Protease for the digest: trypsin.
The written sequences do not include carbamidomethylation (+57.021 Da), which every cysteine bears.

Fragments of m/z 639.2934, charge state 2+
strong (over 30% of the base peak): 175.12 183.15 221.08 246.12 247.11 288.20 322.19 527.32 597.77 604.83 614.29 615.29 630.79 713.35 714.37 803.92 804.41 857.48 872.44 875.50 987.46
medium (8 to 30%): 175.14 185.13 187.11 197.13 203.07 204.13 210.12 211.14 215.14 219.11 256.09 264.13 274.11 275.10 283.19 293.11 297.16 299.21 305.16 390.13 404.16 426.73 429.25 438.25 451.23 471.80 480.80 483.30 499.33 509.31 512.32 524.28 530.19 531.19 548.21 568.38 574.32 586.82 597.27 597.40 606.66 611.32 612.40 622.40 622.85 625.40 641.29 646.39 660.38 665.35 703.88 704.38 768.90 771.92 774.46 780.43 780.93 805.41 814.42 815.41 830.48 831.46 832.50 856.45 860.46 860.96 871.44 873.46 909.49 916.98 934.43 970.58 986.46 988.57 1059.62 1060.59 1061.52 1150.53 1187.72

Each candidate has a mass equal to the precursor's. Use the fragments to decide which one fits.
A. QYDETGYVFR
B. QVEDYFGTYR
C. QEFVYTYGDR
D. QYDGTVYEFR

Selected: D, QYDGTVYEFR.

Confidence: high, 99%
Labelled peaks:
175.12  y1
264.13  a2
274.11  b2-H2O
275.10  b2-NH3
305.16  y2-NH3
322.19  y2
390.13  b3-NH3
451.23  y3
548.21  b5-NH3
597.27  y4-NH3
614.29  y4
713.35  y5
814.42  y6
871.44  y7
986.46  y8